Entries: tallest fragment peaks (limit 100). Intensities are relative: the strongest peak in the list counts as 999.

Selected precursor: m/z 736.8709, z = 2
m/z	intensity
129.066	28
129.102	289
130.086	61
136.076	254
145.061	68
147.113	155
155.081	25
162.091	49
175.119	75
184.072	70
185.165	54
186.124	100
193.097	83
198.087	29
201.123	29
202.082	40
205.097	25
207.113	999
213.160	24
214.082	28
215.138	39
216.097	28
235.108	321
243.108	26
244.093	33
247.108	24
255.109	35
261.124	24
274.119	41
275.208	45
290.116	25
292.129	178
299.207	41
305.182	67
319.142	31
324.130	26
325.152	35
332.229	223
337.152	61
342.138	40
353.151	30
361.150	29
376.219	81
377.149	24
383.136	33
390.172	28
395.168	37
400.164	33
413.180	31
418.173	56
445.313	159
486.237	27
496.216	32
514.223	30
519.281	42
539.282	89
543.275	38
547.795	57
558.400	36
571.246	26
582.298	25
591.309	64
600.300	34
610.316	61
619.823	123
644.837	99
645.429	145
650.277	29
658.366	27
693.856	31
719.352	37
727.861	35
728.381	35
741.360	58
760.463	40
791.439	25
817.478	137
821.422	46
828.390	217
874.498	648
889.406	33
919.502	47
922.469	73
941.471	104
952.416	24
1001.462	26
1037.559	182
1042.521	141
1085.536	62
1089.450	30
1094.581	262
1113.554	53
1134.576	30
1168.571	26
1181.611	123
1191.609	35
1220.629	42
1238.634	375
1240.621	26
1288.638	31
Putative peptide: SFGSGYGGN(deam)SLLGKK (confidence 99%)
Mods: deamidation on N9
Molecular formula: C65H101N17O22
Calculated mass: 1471.7307 Da
Mass error: -2.3 ppm
Intensity explained: 67%
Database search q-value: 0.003
Peak identities: 129.102 (y1-H2O) | 130.086 (y1-NH3) | 136.076 (imm(Y)) | 145.061 (internal GS) | 147.113 (y1) | 184.072 (internal GSG-H2O) | 186.124 (internal GK) | 201.123 (internal SL) | 202.082 (internal GSG) | 205.097 (internal FG) | 207.113 (a2) | 235.108 (b2) | 274.119 (b3-H2O) | 275.208 (y2) | 292.129 (b3) | 299.207 (internal LGK) | 332.229 (y3) | 361.150 (b4-H2O) | 418.173 (b5-H2O) | 445.313 (y4) | 519.281 (y10++) | 539.282 (y11-NH3++) | 547.795 (y11++) | 558.400 (y5) | 591.309 (y12++) | 619.823 (y13++) | 645.429 (y6) | 727.861 (precursor-H2O++) | 760.463 (y7) | 817.478 (y8) | 874.498 (y9) | 1037.559 (y10) | 1094.581 (y11) | 1181.611 (y12) | 1220.629 (y13-H2O) | 1238.634 (y13)

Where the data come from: Experimental condition: organism: Meandrina meandrites; material: coral nubbin (tissue with skeleton). The peptides come from proteins digested with trypsin. Data were collected on Orbitrap Fusion Lumos.